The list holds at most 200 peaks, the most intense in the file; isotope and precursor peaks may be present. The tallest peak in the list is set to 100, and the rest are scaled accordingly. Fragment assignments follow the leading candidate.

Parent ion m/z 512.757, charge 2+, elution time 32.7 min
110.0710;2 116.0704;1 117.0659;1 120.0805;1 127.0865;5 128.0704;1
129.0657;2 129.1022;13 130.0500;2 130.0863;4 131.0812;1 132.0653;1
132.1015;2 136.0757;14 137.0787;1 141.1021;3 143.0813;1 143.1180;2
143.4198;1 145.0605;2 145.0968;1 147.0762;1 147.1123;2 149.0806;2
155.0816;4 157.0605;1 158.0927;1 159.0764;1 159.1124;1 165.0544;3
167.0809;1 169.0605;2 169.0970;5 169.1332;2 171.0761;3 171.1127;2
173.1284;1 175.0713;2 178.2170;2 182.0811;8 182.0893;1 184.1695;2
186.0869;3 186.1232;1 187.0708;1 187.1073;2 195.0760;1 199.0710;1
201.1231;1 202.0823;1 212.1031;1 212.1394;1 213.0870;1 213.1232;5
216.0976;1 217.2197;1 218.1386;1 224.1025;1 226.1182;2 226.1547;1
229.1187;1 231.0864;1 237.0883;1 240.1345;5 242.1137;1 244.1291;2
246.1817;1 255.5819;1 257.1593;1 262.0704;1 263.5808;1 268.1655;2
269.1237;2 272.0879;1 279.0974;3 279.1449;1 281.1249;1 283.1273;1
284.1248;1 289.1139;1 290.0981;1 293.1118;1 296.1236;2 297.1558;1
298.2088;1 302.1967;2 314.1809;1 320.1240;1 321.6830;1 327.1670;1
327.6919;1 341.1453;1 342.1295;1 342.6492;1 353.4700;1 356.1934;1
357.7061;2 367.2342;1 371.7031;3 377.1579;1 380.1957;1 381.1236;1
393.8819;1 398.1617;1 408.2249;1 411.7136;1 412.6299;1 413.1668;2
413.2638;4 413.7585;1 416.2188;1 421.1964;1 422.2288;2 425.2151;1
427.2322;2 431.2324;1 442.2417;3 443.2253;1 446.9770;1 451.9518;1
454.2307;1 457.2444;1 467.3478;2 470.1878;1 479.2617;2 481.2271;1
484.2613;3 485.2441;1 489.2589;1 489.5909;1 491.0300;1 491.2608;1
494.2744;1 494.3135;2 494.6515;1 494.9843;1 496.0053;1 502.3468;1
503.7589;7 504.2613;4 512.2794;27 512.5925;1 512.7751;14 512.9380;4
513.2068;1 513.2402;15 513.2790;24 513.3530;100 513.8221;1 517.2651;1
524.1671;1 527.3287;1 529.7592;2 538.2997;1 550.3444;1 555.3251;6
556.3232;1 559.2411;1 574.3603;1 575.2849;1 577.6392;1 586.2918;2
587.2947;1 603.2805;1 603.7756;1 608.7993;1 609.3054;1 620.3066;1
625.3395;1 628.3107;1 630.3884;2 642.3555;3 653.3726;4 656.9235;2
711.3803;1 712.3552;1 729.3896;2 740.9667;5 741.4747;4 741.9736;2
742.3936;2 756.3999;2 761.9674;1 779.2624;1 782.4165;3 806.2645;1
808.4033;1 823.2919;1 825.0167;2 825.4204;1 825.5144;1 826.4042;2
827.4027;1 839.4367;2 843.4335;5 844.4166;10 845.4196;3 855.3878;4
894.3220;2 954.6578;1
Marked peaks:
m/z 182.08: y1
m/z 296.12: y2
m/z 470.19: y4
m/z 257.16: b2
m/z 314.18: b3
m/z 442.24: b4
m/z 555.33: b5
m/z 642.36: b6
m/z 321.68: b6²⁺
m/z 729.39: b7
m/z 843.43: b8
m/z 279.10: y2-NH3
m/z 240.13: b2-NH3
m/z 297.16: b3-NH3
m/z 425.22: b4-NH3
m/z 538.30: b5-NH3
m/z 711.38: b7-H2O
m/z 712.36: b7-NH3
m/z 356.19: b7-H2O²⁺
m/z 825.42: b8-H2O
m/z 826.40: b8-NH3
m/z 527.33: a5
m/z 289.11: int. SSN
m/z 427.23: int. QGQI
m/z 136.08: imm Y
m/z 137.08: imm Y isotope
m/z 556.32: b5 isotope
m/z 827.40: b8-NH3 isotope
Peptide call: KQGQISSNY
Assignment confidence: very high, 99%
Modifications: none; Chemical formula: C43H69N13O16; Theoretical neutral mass: 1023.4985 Da; Explained intensity: 14%; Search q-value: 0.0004; Protein: Zinc finger protein 281 (ZNF281, Q9Y2X9); Protein positions: 523-531; Protein's organism: Homo sapiens; Neutral mass: 1023.499 Da; Order taken from the database: K1-Q2

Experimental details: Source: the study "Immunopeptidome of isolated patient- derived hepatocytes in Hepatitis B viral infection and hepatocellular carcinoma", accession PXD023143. Sample from Homo sapiens. Sample details: extract: HLA-I bound peptides (immunoprecipitation). The peptides went into the measurement without being digested by a protease. Spectra were recorded on Orbitrap Fusion Lumos using HCD fragmentation.